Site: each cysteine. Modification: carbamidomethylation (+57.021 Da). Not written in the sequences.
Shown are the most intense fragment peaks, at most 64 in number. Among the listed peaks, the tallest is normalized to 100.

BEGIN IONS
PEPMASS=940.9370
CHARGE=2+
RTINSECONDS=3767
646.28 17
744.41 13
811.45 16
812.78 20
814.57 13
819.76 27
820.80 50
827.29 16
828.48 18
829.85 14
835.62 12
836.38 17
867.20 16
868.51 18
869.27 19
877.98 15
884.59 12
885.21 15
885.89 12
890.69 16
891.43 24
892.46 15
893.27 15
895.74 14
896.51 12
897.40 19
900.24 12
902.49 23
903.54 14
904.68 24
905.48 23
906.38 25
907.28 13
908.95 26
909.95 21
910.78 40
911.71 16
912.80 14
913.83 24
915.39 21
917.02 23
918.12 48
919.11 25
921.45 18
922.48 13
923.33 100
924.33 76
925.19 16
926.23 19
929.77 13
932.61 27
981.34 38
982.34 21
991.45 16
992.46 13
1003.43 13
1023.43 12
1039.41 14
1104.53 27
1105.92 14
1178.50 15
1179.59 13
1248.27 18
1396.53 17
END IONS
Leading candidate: IEKDFGSFDNFASEFK
Reliability: probable
Mass error: -1.8 ppm; Bond coverage: 3 of 15; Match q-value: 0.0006; Measured neutral mass: 1879.859 Da; Order taken from the database: E2-S7, F8-D9, N10-K16
What each peak is:
y15^2 884.59
b8-H2O 906.38
b8-H2O M+1 907.28
b9 1039.41
y9 1104.53

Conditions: Proteolysis: trypsin. Fragmentation mode: CID. Fragment tolerance: 0.5 m/z.